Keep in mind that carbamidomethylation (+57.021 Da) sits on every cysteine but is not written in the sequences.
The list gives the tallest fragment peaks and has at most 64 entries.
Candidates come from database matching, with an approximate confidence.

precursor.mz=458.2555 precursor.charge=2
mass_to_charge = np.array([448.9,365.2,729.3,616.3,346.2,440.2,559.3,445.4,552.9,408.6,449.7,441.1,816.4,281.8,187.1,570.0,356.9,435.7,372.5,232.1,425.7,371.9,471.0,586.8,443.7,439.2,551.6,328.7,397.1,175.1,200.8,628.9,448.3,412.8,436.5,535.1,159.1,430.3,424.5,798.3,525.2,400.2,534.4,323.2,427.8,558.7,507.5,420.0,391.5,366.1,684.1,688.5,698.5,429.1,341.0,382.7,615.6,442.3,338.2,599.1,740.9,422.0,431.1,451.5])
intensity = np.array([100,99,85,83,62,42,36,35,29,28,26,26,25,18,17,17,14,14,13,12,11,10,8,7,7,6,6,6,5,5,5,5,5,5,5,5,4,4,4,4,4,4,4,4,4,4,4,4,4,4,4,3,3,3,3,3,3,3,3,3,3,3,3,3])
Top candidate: VSLGNVNGR
Est. probability: 99%
PTMs: none
Molecular formula: C37H66N14O13
Monoisotopic mass: 914.4934 Da
Precursor mass error: +3.3 ppm
Explained intensity: 61%
Cleavages seen: 8 of 8
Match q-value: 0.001
Protein match: DNA mismatch repair protein MutS (mutS, A0A2T5ILG9)
Protein's organism: Trichococcus patagoniensis
Peak assignments: 448.9 [p-H2O^2], 365.2 [y(7)^2], 729.3 [y(7)], 616.3 [y(6)], 346.2 [y(3)], 559.3 [y(5)], 445.4 [y(4)], 408.6 [y(8)^2], 816.4 [y(8)], 187.1 [b(2)], 232.1 [y(2)], 175.1 [y(1)], 159.1 [a(2)], 798.3 [y(8)-H2O]

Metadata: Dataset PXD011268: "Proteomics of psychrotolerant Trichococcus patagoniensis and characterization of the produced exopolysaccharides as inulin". This sample is of Trichococcus patagoniensis origin. Conditions of this sample: strain: DSM 18806T; material: cells; treatment: growth at 0 °C; extract: French press lysate, in-gel tryptic digest; fraction: gel slice a. Enzyme used for proteolysis: trypsin. The mass spectrometer used was LTQ Orbitrap, with CID as the fragmentation method. MS2 resolution: low (0.5 m/z tolerance).